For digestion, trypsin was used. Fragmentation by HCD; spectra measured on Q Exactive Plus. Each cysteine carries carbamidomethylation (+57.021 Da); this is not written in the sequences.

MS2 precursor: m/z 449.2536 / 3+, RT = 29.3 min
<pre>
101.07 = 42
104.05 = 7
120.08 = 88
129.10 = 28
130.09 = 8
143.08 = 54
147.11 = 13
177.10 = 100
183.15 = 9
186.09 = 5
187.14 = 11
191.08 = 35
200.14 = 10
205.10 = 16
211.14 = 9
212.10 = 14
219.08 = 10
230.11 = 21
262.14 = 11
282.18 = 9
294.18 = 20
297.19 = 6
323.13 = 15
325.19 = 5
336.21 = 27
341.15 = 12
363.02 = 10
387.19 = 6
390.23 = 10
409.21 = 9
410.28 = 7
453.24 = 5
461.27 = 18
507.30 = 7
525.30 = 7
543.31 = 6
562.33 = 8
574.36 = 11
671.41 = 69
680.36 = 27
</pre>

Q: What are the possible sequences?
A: GFQGATLPLAKDK, probability 0.99

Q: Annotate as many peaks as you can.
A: imm. Q at 101.07 | imm. F at 120.08 | y(1)-H2O at 129.10 | y(1)-NH3 at 130.09 | y(1) at 147.11 | a(2) at 177.10 | internal LP-CO at 183.15 | internal QG at 186.09 | internal AK at 200.14 | b(2) at 205.10 | internal LP at 211.14 | internal GAT-H2O at 212.10 | internal GAT at 230.11 | y(2) at 262.14 | internal PLA at 282.18 | y(6)^2 at 336.21 | y(3) at 390.23 | internal PLAK at 410.28 | y(4) at 461.27 | internal PLAKD at 525.30 | y(11)-H2O^2 at 562.33 | y(5) at 574.36 | y(6) at 671.41

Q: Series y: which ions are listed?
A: y1, y2, y3, y4, y5 and y6.

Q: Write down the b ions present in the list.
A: b2.

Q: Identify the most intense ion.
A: The ion a(2) accounts for m/z 177.10: the first 2 residues (GF), charge 1+, minus CO.

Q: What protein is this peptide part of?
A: beta-glucosidase (CCNA_03149, A0A0H3CBJ4), residues 245 to 257.